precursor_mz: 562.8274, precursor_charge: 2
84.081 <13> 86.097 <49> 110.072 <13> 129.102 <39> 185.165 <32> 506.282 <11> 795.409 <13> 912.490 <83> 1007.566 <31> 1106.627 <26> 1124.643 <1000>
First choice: IVDKQGHTKV
How sure: 90%
PTMs: none
Chemical formula: C49H85N15O15
Mass error: +4.7 ppm
Cleavages seen: 3 of 9
Neutral mass: 1123.640 Da
Order not shown by the fragments: D3-K9
Labelled peaks:
  84.081 imm. K-NH3
  86.097 imm. L/I
  110.072 imm. H
  185.165 a2
  506.282 y9++
  912.490 y8
  1007.566 b9
  1124.643 parent

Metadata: Taxon: Homo sapiens. Recorded for this sample: run type: fraction series; strain: SK-N-MC expressing HLA-A*02:01; material: cells; health: Ewing sarcoma; treatment: untreated; extract: HLA class I peptides (bb7.2 immunoprecipitation); fraction: 7. No protease step here; the peptides were measured undigested. Mass spectrometer: Orbitrap Fusion.